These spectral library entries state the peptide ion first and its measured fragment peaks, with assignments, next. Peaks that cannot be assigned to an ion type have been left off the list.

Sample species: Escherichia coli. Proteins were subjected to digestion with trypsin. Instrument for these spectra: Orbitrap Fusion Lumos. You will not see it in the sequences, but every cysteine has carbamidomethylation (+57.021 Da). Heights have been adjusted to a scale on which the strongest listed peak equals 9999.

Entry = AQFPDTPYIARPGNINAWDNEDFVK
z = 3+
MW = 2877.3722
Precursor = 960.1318
|Product m/z|Int.|Annotation|
|---:|---:|---:|
|200.103|9999|b2|
|183.076|4069|b2-NH3|
|1110.049|3401|y19^2|
|1266.612|3137|y22^2|
|213.087|2729|PD internal|
|314.135|2333|PDT internal|
|751.363|1885|y6|
|1160.572|1839|y20^2|
|393.250|1669|y3|
|347.172|1514|b3|
|1218.586|1465|y21^2+i|
|508.277|1138|y4|
|246.181|1055|y2|
|866.390|863|y7|
|979.989|754|y17^2|
|1052.468|753|y8|
|1618.748|734|y14|
|923.447|731|y16^2|
|1340.146|721|y23^2|
|1218.085|683|y21^2|
|601.346|672|PYIAR internal|
|1061.523|627|y18^2|
|461.203|615|FPDT internal|
|261.123|587|PY internal|
|359.119|585|DNE internal|
|1258.108|561|y22-NH3^2|
|360.155|538|FPD internal|
|1123.504|501|y9|
|296.124|485|PDT-H2O internal|
|159.092|466|immonium W|
|185.092|445|PD-CO internal|
|474.147|428|DNED internal|
|1101.536|409|y19-NH3^2|
|233.128|402|PY-CO internal|
|574.252|364|PDTPY internal|
Conf.: 99%

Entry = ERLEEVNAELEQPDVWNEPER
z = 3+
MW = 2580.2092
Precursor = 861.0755
|Product m/z|Int.|Annotation|
|---:|---:|---:|
|1141.525|9999|y9|
|1070.509|6694|b9|
|830.377|3015|y6|
|929.446|2807|y7|
|1312.638|2519|b11|
|401.214|2502|y3|
|644.299|1918|y5|
|870.430|1794|b7|
|941.468|1753|b8|
|1183.595|1626|b10|
|1044.474|1343|y8|
|756.388|1279|b6|
|213.087|1256|PD internal|
|1252.559|1207|y10-NH3|
|1440.693|1198|b12|
|626.290|1153|y5-H2O|
|657.320|1075|b5|
|1042.516|1067|a9|
|1398.627|1025|y11|
|571.267|946|y9^2|
|175.119|871|y1|
|471.238|865|b8^2|
|1284.642|798|a11|
|312.155|794|PDV internal|
|913.473|787|a8|
|1269.587|779|y10|
|243.134|727|LE internal|
|384.188|636|y3-NH3|
|535.759|630|b9^2|
|530.256|611|y4|
|1412.698|591|a12|
|215.139|564|LE-CO internal|
|229.118|564|EV internal|
|1052.499|530|b9-H2O|
|1511.711|526|y12|
|528.276|494|b4|
|741.319|485|PDVWNE internal|
|371.192|379|LEQ internal|
|159.091|374|immonium W|
|201.123|358|EV-CO internal|
|1155.599|357|a10|
|435.720|351|b7^2|
|1652.778|347|b14|
|527.245|346|b9-NH3^2|
|1294.629|311|b11-H2O|
Conf.: 99%